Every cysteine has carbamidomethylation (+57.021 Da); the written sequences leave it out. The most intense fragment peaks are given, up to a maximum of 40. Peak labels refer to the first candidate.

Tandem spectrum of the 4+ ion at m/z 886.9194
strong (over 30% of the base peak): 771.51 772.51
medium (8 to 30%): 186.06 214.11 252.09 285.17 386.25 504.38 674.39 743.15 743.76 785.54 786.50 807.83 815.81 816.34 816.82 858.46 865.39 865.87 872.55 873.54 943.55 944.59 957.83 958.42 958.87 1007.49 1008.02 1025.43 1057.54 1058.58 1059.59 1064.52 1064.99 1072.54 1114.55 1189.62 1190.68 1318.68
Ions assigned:
252.09,b2
386.25,y7++
504.38,y4
674.39,y6
743.15,b19+++
771.51,y7
772.51,y7 iso1
815.81,y15++ or b13++
865.39,b14++
872.55,y8
873.54,y8 iso1
943.55,y9
944.59,y9 iso1
958.42,b16++ or y18++
1007.49,b17++ or y19++
1058.58,y10
1059.59,y10 iso1
1064.52,b18++
1189.62,y11
1190.68,y11 iso1
1318.68,y12
Peptide: NHEE[+14.0157]E[+14.0157]MKEFSNQVVGQVNVEMDATPGIDLTR (0.10); alternatively NHE[+14.0157]E[+14.0157]EMKEFSNQVVGQVNVEMDATPGIDLTR (0.10); alternatively NHE[+14.0157]EE[+14.0157]MKEFSNQVVGQVNVEMDATPGIDLTR (0.10); alternatively NHE[+14.0157]EEMKE[+14.0157]FSNQVVGQVNVEMDATPGIDLTR (0.10)
Same sequence; the site is what is uncertain.
Precursor neutral mass: 3543.648 Da

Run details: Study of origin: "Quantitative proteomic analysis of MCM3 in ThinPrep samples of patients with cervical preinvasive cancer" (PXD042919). This sample is of Homo sapiens origin. Conditions of this sample: material: cervical cytology cells (ThinPrep liquid-based sample); method: Orbitrap Fusion, DDA. Peptides were generated by digestion with trypsin. Fragment m/z values are accurate only to about 0.5.